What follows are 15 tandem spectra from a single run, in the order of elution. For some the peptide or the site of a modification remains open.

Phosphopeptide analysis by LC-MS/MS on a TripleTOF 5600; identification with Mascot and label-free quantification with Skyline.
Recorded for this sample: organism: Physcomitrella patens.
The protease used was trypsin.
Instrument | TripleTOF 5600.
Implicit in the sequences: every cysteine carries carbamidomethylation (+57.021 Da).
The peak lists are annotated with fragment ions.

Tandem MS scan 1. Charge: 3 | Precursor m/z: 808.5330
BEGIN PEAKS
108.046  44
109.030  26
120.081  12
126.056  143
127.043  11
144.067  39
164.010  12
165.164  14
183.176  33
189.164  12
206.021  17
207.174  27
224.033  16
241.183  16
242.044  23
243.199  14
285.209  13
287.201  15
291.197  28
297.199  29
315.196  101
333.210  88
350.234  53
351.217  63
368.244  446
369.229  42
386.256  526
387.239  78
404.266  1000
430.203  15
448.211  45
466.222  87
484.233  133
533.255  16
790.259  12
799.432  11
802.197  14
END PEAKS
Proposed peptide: no peptide assigned

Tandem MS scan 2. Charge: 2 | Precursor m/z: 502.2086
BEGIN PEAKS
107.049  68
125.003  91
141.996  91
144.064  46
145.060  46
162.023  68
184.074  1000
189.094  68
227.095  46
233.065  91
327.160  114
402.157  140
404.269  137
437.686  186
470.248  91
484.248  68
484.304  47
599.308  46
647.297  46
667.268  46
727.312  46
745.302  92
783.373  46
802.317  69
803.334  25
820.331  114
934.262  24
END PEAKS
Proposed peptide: none found

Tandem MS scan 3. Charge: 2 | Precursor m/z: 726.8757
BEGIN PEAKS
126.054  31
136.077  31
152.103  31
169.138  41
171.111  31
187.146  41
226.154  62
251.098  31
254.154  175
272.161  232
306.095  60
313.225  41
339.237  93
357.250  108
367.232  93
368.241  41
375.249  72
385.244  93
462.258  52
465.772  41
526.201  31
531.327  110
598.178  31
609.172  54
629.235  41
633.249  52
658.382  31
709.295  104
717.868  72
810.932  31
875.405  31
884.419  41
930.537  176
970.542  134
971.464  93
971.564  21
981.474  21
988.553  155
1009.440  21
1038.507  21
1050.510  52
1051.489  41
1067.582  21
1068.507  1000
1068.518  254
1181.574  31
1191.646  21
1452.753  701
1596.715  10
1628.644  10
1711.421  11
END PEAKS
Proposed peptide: no peptide assigned

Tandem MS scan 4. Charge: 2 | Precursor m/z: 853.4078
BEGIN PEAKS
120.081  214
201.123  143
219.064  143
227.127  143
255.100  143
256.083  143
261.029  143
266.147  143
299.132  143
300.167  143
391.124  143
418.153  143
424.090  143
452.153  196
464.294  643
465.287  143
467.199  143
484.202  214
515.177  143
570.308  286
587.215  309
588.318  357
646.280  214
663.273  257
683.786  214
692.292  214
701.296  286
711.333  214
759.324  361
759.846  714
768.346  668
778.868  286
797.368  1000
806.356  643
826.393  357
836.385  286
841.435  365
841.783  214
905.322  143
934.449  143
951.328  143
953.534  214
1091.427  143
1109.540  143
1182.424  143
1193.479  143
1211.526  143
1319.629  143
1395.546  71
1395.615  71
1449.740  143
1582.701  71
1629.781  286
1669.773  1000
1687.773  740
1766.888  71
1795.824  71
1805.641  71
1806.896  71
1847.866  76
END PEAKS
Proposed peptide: unknown

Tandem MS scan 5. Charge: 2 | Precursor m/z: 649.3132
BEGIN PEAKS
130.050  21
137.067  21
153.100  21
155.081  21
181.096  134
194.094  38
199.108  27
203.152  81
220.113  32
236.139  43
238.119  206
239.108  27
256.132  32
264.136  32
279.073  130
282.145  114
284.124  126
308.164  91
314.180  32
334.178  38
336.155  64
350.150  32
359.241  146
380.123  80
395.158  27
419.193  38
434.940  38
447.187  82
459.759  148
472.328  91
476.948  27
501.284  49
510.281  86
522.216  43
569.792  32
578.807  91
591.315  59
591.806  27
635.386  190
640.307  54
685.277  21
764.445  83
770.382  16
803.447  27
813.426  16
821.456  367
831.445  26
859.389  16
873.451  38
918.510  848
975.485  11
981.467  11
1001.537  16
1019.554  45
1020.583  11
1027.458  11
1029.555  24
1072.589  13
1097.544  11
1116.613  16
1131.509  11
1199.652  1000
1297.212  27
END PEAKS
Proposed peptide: no peptide assigned

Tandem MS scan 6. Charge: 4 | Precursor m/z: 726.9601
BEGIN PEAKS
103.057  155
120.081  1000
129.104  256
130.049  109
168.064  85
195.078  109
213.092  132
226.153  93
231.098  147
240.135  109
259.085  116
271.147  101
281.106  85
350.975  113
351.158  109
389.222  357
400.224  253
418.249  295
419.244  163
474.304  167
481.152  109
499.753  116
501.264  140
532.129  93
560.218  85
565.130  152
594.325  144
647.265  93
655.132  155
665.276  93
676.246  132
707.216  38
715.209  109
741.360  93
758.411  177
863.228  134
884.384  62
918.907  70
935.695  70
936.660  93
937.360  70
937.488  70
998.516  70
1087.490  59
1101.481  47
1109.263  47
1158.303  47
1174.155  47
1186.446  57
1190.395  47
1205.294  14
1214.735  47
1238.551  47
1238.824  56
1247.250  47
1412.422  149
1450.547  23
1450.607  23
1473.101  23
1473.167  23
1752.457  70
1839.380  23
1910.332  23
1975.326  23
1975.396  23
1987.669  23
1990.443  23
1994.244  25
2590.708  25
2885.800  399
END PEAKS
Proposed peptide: no reliable match

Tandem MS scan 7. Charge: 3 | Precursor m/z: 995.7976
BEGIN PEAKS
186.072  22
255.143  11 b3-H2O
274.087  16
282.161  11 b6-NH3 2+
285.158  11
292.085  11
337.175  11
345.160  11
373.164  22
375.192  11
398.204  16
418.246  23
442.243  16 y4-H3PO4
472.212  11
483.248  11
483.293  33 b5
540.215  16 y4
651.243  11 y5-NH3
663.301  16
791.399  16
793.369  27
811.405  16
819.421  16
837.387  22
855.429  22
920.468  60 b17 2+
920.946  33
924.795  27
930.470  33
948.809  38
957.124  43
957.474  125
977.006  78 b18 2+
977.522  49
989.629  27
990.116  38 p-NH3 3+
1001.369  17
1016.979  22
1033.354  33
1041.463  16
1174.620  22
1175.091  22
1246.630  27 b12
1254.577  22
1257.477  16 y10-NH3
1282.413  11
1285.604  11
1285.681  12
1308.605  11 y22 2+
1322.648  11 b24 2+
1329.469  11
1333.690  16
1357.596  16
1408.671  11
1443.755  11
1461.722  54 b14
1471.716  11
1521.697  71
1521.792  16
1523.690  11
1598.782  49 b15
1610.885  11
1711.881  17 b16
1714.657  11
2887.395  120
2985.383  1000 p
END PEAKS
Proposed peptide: KGSPLPSSYTLDSQHIQIPTS[+79.9663]QPTS[+79.9663]R (prob. 40%); else KGSPLPSSYTLDSQHIQIPT[+79.9663]SQPTS[+79.9663]R (prob. 25%); else KGSPLPSSYTLDSQHIQIPTS[+79.9663]QPT[+79.9663]SR (prob. 15%); else KGSPLPSSYTLDSQHIQIPT[+79.9663]SQPT[+79.9663]SR (prob. 10%)

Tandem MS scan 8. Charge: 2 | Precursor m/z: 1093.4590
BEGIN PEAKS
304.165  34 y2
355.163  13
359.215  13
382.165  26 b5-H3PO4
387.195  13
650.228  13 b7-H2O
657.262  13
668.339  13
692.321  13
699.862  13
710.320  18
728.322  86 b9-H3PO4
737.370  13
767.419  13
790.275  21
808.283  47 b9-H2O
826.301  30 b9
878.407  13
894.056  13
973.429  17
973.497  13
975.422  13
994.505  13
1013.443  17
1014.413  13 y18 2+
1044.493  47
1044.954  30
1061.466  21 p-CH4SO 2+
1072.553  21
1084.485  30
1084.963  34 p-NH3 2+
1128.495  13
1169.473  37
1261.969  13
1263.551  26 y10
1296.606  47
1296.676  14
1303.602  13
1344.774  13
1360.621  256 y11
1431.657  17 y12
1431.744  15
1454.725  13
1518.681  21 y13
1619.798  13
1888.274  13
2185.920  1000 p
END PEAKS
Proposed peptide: ASGS[+79.9663]PSTSAPPAEM[+15.9949]WLTDER (prob. 70%); else ASGSPS[+79.9663]TSAPPAEM[+15.9949]WLTDER (prob. 5%); else AS[+79.9663]GSPSTSAPPAEM[+15.9949]WLTDER (prob. 5%)

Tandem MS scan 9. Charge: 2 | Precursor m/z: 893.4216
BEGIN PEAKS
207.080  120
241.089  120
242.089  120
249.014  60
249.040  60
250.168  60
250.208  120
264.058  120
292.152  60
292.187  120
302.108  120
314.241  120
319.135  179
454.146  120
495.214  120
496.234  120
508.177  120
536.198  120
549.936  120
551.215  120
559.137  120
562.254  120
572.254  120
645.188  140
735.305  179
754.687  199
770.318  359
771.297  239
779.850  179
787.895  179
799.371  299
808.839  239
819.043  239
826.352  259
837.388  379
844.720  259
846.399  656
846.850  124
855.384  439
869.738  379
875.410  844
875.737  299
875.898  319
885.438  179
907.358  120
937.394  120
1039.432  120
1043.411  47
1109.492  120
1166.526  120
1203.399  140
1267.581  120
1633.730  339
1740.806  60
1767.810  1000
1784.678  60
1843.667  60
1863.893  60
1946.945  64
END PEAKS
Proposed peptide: unknown

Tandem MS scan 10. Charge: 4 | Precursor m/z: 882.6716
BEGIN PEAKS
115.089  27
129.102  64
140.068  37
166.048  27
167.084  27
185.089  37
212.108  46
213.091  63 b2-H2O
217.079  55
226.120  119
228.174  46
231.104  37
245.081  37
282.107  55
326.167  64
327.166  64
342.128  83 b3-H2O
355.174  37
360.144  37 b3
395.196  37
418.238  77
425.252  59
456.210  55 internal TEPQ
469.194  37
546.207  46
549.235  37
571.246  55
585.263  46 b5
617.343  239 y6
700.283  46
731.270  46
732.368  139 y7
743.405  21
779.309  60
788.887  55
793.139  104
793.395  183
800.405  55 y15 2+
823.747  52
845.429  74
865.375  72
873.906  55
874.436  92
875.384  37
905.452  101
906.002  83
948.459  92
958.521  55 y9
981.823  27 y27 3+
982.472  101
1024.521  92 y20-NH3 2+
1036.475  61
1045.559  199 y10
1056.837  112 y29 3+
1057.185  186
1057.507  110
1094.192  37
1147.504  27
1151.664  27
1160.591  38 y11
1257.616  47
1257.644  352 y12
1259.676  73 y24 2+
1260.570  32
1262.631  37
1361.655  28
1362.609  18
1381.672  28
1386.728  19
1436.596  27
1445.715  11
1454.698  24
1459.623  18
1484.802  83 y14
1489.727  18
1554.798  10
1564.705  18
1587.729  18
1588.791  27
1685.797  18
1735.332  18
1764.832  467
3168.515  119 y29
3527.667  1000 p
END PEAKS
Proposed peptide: ETEPQT[+79.9663]EDEAPRAPSPIDVKPDSLLDGNSLAR (prob. 40%); else ETEPQTEDEAPRAPS[+79.9663]PIDVKPDSLLDGNSLAR (prob. 40%); else ET[+79.9663]EPQTEDEAPRAPSPIDVKPDSLLDGNSLAR (prob. 5%)

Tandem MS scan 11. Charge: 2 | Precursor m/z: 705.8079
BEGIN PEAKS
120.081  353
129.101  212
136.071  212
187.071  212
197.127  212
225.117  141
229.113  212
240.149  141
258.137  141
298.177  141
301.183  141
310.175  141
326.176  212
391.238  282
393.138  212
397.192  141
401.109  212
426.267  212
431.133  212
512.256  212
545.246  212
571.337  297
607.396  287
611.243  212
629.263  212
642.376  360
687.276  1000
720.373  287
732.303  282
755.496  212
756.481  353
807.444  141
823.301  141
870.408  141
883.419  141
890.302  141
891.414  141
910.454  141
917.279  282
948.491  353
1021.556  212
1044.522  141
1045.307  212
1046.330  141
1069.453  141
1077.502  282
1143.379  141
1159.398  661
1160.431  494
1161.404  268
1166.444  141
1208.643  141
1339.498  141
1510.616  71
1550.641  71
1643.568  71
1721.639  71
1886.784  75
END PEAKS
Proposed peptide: not identified

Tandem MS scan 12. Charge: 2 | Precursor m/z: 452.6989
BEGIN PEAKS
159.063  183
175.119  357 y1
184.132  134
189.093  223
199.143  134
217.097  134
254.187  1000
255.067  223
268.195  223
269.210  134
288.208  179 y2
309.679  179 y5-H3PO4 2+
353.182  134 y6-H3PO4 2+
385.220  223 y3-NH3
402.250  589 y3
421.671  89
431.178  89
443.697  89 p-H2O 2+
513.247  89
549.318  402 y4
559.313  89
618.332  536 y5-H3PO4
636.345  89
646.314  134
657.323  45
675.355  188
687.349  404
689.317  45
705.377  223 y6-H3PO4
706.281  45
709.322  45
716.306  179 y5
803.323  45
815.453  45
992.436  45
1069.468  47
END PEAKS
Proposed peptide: TSS[+79.9663]FNLR (prob. 95%)

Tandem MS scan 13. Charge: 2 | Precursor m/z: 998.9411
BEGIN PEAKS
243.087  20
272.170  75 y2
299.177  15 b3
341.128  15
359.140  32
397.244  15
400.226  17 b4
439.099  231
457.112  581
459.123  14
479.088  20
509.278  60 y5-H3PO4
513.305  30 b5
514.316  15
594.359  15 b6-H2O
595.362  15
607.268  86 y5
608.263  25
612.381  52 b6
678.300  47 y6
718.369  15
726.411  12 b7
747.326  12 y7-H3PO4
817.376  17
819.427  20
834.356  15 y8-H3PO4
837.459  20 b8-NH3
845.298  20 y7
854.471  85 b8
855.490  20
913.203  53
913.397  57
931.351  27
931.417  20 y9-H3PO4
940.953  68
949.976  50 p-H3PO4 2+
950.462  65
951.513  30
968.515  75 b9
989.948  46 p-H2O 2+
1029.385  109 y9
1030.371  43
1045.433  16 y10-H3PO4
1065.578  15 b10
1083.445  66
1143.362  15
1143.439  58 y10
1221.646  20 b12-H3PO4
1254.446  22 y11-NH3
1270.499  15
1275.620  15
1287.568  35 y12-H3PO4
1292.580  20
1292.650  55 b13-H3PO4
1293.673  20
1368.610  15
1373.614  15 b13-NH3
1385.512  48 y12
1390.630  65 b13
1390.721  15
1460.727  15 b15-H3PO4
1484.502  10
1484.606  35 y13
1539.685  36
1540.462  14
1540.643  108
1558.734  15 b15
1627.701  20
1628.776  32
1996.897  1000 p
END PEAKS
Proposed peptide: VAQTLVNQNPSS[+79.9663]APAS[+79.9663]PR (prob. 90%)

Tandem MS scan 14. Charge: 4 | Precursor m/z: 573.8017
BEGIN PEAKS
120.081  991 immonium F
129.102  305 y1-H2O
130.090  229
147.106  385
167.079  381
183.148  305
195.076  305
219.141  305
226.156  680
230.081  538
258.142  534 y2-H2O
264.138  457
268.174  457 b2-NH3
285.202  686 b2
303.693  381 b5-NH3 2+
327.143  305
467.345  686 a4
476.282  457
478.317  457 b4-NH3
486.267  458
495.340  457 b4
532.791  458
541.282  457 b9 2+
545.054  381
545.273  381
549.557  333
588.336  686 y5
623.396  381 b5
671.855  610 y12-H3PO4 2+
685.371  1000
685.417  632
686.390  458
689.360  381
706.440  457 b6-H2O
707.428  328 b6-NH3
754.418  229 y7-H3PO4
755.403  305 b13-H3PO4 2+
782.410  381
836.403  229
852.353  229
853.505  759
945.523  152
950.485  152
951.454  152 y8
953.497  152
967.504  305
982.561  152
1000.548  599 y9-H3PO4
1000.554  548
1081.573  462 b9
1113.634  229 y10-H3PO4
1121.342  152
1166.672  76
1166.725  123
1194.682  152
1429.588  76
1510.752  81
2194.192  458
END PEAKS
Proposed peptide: KRPIQTQDNIFVS[+79.9663]PPKSEK (prob. 98%)

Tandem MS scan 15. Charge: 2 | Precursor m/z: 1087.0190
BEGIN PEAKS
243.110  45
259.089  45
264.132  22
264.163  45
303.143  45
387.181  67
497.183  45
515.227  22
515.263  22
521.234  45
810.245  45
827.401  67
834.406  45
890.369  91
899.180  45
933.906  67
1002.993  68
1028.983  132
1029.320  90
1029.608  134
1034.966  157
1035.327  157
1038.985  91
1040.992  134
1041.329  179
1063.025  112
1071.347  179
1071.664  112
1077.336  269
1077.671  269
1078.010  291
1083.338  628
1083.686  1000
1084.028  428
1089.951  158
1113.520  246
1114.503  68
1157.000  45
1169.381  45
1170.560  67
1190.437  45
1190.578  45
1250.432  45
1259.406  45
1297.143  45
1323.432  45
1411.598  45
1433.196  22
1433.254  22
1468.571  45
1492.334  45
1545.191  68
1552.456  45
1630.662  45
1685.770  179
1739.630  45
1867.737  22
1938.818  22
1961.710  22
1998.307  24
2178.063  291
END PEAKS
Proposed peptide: no reliable match